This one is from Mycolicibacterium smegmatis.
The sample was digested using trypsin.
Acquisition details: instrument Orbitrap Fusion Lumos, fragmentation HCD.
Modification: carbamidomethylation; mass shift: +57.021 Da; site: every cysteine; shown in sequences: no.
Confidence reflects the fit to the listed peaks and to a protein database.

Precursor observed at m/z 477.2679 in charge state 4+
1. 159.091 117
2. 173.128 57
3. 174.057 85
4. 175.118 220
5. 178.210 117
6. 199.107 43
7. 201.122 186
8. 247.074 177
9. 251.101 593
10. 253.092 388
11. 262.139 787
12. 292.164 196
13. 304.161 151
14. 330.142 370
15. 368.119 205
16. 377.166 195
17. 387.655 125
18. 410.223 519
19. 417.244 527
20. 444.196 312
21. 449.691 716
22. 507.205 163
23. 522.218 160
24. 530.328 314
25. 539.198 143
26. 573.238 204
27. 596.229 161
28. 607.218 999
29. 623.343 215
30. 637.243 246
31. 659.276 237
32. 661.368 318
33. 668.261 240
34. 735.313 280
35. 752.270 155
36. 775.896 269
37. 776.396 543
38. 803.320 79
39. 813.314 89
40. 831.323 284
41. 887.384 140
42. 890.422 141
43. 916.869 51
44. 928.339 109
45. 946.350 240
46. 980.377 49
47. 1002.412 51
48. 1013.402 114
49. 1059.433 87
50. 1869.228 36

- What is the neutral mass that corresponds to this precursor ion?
  From (m/z − 1.00728) × 4 we get 1905.042 Da.

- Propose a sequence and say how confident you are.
  KVKPPRTHWDMLLER
ID confidence: near certain
Also possible: none in contention

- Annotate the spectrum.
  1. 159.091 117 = immonium W
2. 173.128 57 = ?
3. 174.057 85 = ?
4. 175.118 220 = y1
5. 178.210 117 = ?
6. 199.107 43 = ?
7. 201.122 186 = ?
8. 247.074 177 = ?
9. 251.101 593 = ?
10. 253.092 388 = ?
11. 262.139 787 = ?
12. 292.164 196 = ?
13. 304.161 151 = y2
14. 330.142 370 = ?
15. 368.119 205 = ?
16. 377.166 195 = ?
17. 387.655 125 = ?
18. 410.223 519 = ?
19. 417.244 527 = y3
20. 444.196 312 = ?
21. 449.691 716 = ?
22. 507.205 163 = ?
23. 522.218 160 = ?
24. 530.328 314 = y4
25. 539.198 143 = ?
26. 573.238 204 = ?
27. 596.229 161 = ?
28. 607.218 999 = ?
29. 623.343 215 = b10++
30. 637.243 246 = ?
31. 659.276 237 = ?
32. 661.368 318 = y5
33. 668.261 240 = ?
34. 735.313 280 = ?
35. 752.270 155 = ?
36. 775.896 269 = y12++
37. 776.396 543 = y6
38. 803.320 79 = ?
39. 813.314 89 = ?
40. 831.323 284 = ?
41. 887.384 140 = ?
42. 890.422 141 = ?
43. 916.869 51 = ?
44. 928.339 109 = ?
45. 946.350 240 = ?
46. 980.377 49 = ?
47. 1002.412 51 = ?
48. 1013.402 114 = ?
49. 1059.433 87 = ?
50. 1869.228 36 = ?

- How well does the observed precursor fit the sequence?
  Error in ppm: +0.9 (calculated m/z 477.2675).

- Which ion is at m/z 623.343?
  m/z 623.343 is assigned as b10++, that is, the first 10 residues (KVKPPRTHWD), charge 2+.